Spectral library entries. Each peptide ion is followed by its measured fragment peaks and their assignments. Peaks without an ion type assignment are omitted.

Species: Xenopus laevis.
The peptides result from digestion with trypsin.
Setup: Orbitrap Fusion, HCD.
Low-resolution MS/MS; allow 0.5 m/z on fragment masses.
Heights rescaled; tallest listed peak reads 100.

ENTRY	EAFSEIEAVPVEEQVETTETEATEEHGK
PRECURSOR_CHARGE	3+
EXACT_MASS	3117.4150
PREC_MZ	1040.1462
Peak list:
120.2;10 [imm. F]
173.1;7 [a2]
183.1;5 [b2-H2O]
201.1;21 [b2]
330.2;14 [b3-H2O]
341.2;11 [y3]
348.1;9 [b3]
417.2;11 [b4-H2O]
435.3;6 [b4]
470.2;8 [y4]
546.2;13 [b5-H2O]
564.3;11 [b5]
659.3;8 [b6-H2O]
677.3;9 [b6]
682.3;16 [y6-H2O]
700.3;7 [y6]
771.4;10 [y7]
788.4;5 [b7-H2O]
859.4;5 [b8-H2O]
877.4;8 [b8]
900.4;8 [y8]
974.1;7 [y17²⁺]
976.4;6 [b9]
1001.4;13 [y9]
1072.3;100 [y19²⁺]
1073.6;11 [b10]
1121.8;21 [y20²⁺]
1130.5;10 [y10]
1131.4;6 [y10+i]
1221.8;7 [y22²⁺]
1231.6;15 [y11]
1232.5;9 [y11+i]
1278.4;7 [y23²⁺]
1332.6;18 [y12]
1333.6;14 [y12+i]
1443.6;5 [y13-H2O]
1461.6;21 [y13]
1462.6;19 [y13+i]
1560.7;10 [y14]
1561.6;8 [y14+i]
Confidence in the match: 0.99

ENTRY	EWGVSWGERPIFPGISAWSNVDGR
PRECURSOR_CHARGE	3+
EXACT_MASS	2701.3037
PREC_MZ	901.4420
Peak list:
157.1;14 [y1-H2O]
159.1;13 [imm. W]
232.2;26 [y2]
288.1;10 [a2]
373.1;19 [b3]
542.2;10 [y5-H2O or b5-NH3]
703.3;15 [y13²⁺]
833.3;17 [y7]
886.4;15 [y16²⁺ or y8-H2O]
904.6;19 [y8]
979.7;41 [y18²⁺]
991.3;49 [y9]
992.4;19 [y9+i]
1072.9;34 [y19²⁺]
1116.3;100 [y20²⁺]
1194.3;55 [y22²⁺]
1258.5;10 [y12]
Confidence in the match: 0.99

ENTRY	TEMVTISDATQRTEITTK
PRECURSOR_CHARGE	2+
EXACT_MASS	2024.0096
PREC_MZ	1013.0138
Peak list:
129.2;13 [y1-H2O]
147.1;13 [y1]
203.1;24 [a2]
231.2;64 [b2]
248.1;17 [y2]
349.2;35 [y3]
362.1;70 [b3]
433.4;13 [a4]
461.3;23 [b4]
544.2;26 [b5-H2O]
562.3;18 [b5]
675.3;12 [b6]
832.4;23 [y15²⁺]
877.3;17 [b8]
898.2;55 [y16²⁺]
1003.8;38 [prec-H2O²⁺]
1077.6;24 [y9]
1148.7;34 [y10]
1149.7;20 [y10+i]
1263.6;15 [y11]
1350.6;100 [y12]
1351.7;26 [y12+i]
1463.7;20 [y13]
1464.7;16 [y13+i]
1563.8;26 [b14]
1564.7;51 [y14]
1565.8;42 [y14+i]
1676.8;12 [b15]
Confidence in the match: 0.99